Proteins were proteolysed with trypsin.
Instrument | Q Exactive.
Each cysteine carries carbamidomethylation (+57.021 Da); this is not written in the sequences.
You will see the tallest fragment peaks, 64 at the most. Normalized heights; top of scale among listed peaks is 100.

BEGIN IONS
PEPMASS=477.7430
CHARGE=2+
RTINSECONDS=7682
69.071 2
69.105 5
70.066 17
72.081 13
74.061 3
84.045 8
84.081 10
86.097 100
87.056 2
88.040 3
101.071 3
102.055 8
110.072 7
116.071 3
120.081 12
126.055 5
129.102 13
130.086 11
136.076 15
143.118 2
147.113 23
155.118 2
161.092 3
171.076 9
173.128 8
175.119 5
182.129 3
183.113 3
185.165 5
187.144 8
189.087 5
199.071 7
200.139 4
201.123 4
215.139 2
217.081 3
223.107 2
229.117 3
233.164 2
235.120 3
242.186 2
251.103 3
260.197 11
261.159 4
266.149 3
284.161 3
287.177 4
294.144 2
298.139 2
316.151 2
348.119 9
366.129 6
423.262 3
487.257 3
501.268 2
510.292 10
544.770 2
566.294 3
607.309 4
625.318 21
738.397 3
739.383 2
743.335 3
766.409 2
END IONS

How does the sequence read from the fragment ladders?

From precursor m/z 477.7430 and charge 2+, the neutral mass comes to 953.471 Da.

From a start of water plus a proton (19.018), the y ions read from the C-terminal end:
y1 147.113: +128.095 = K
y2 260.197: +113.084 = L/I
y3 423.262: +163.065 = Y
y4 510.292: +87.030 = S
y5 625.318: +115.026 = D
y6 738.397: +113.079 = L/I
The last y ion falls 216.08 short of MH+, which corresponds to a gap (could be D + T, or E + S, in either order)

So far the sequence reads (216.08 Da)LDSYLK, with masses in place of the unread parts. Each L may be isoleucine.

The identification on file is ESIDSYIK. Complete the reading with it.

216.08: ES, 216.075 by calculation
The peptide's calculated mass is 953.471 Da.

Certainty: 0.99
Peak assignments: imm L/I 86.097, y1 147.113, y5 625.318, imm Y 136.076, y1-H2O 129.102, y1-NH3 130.086, y2 260.197, y4 510.292, imm K-NH3 84.081, internal-DSY-H2O 348.119, a1 102.055, imm E-H2O 84.045, internal-SI-CO 173.128, b2-H2O 199.071, internal-DSY 366.129, a2 189.087, internal-SI 201.123, y5-H2O 607.309, internal-SY 251.103, internal-SI-H2O 183.113, y6 738.397, imm D 88.040, y3 423.262, b2 217.081, internal-ID 229.117, internal-SID 316.151, internal-SY-CO 223.107, y2-H2O 242.186, internal-SID-H2O 298.139